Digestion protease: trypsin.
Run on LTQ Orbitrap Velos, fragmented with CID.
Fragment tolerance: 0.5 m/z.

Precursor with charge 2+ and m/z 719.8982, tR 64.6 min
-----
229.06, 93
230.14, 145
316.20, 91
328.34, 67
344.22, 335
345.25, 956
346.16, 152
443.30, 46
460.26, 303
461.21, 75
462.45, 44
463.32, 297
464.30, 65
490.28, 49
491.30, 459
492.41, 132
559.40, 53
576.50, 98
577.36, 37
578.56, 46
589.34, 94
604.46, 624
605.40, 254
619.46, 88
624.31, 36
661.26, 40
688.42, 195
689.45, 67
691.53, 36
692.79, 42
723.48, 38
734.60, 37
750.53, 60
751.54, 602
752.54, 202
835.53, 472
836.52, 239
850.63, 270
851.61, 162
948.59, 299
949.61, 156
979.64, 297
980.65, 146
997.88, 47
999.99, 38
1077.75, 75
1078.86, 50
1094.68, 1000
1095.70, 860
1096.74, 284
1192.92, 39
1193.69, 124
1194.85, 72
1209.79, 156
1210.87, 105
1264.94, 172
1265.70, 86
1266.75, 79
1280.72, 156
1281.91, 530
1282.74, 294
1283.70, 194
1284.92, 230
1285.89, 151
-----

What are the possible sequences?
[TMT6plex]-NFLFVEDVAR
Confidence: 0.99

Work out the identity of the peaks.
a1 316.20
y3-NH3 328.34
b1 344.22
y3 345.25
y4-NH3 443.30
y4 460.26
y4 M+1 461.21
a2 463.32
b2 491.30
b2 M+1 492.41
a3 576.50
y5 589.34
b3 604.46
b3 M+1 605.40
y6 688.42
y6 M+1 689.45
a4 723.48
b4-NH3 734.60
b4 751.54
b4 M+1 752.54
y7 835.53
y7 M+1 836.52
b5 850.63
b5 M+1 851.61
y8 948.59
y8 M+1 949.61
b6 979.64
b6 M+1 980.65
b7 1094.68
y9 1095.70
y9 M+1 1096.74
b8 1193.69
b8 M+1 1194.85